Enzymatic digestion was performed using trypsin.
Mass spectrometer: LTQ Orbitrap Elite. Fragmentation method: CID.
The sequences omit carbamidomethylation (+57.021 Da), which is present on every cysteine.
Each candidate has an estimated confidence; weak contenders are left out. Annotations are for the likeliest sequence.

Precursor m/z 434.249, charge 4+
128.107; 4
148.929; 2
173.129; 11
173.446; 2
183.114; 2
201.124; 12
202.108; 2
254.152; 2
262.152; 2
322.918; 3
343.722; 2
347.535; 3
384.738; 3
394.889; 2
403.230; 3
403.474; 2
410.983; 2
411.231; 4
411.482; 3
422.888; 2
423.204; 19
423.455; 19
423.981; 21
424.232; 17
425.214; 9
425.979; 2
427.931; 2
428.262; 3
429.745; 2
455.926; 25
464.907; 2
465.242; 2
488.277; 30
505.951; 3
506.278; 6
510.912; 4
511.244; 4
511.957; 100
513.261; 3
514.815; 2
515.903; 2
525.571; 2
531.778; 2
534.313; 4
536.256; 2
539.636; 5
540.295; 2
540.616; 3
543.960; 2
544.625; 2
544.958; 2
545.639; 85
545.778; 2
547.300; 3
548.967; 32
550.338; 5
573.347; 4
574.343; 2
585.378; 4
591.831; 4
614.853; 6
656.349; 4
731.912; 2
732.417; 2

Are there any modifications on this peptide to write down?
No, nothing to report.

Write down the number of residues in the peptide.
It has 17 residues.

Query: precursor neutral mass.
M = (m/z − 1.00728) × 4 = 1732.967 Da.

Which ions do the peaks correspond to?
573.347 y5
343.722 y6^2 +I
514.815 y10^2
550.338 y11^2 +A
614.853 y12^2 +E
455.926 y13^3 +H
731.912 y14^2 +P
488.277 y14^3
511.957 y15^3 +A
545.639 y16^3 +T
201.124 b2 +VT
506.278 b5 +APH
183.114 b2-18
254.152 b3-18
173.129 a2
429.745 precursor-18^4
732.417 y14^2 M+1

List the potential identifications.
VTAPHEATAGIIGVNRK (confidence 99%)

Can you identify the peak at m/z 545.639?
m/z 545.639 is identified as y16^3, representing the last 16 residues (TAPHEATAGIIGVNRK), charge 3+.